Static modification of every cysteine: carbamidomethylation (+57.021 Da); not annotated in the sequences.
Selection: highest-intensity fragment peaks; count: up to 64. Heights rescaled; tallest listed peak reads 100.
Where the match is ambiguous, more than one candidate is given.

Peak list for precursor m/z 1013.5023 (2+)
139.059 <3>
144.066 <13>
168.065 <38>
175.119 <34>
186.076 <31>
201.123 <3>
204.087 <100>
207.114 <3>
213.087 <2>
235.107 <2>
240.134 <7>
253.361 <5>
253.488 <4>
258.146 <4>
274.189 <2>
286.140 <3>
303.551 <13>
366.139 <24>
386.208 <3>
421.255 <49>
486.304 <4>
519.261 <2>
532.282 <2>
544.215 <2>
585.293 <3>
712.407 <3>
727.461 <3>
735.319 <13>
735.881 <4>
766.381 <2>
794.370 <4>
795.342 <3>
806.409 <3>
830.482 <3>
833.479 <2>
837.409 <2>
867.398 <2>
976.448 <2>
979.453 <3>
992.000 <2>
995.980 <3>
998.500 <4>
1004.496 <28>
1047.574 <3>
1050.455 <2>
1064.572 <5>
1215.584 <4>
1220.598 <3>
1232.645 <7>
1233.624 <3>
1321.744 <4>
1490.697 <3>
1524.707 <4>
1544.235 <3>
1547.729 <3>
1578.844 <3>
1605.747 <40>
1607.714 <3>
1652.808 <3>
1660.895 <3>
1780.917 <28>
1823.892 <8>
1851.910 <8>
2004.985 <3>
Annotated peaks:
175.119	y_1
274.189	y_2
421.255	y_3
806.409	y_7
1047.574	y_9
1232.645	y_11
258.146	b_3
794.370	b_8
979.453	b_10
1220.598	b_12
1490.697	b_15
1605.747	b_16
1851.910	b_18
519.261	y_4-17
1524.707	y_14-17
240.134	b_3-18
1823.892	a_18
1004.496	precursor-18^2
386.208	internal VQAS
Best match: GSLVQASEANLQAAQDFVR, carrying a sodium ion in place of a proton (+21.982 Da) at an undetermined site
Assignment confidence: 40%

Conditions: The material is from Homo sapiens. Human aortic valve leaflets from heart transplant donors (controls) and from patients with calcific aortic valve disease, the latter split into noncalcified and calcified regions, were profiled by extracellular matrix proteomics to study hyalectan remodelling. This dataset holds the guanidine hydrochloride (core matrisome) extracts. Sample details: material: aortic valve leaflet; extract: 4 M guanidine hydrochloride extract (core matrisome), deglycosylated. Protein cleavage by trypsin. Instrument used: Q Exactive HF. Fragmentation used: HCD.